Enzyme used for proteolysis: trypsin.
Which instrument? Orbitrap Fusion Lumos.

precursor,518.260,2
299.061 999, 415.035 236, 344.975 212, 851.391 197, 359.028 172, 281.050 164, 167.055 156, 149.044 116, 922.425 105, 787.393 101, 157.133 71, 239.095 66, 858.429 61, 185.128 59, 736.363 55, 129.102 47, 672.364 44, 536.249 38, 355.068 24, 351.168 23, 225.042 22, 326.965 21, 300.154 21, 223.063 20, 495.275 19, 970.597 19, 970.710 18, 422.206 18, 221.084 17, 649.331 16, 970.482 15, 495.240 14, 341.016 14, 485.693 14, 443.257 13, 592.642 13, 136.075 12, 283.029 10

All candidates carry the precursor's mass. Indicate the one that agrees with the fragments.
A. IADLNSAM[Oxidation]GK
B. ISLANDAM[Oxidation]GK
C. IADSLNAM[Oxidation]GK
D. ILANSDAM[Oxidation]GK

Pick C, IADSLNAM[Oxidation]GK. How many b and y ions match? 7 for A, 3 for B, 9 for C and 3 for D.

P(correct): 0.99
What each peak is:
ion	m/z
y1-18	129.102
a2	157.133
b2	185.128
b3	300.154
y3	351.168
y4	422.206
y5	536.249
y6	649.331
y7-64	672.364
y7	736.363
y8-64	787.393
y8	851.391
y9-64	858.429
y9	922.425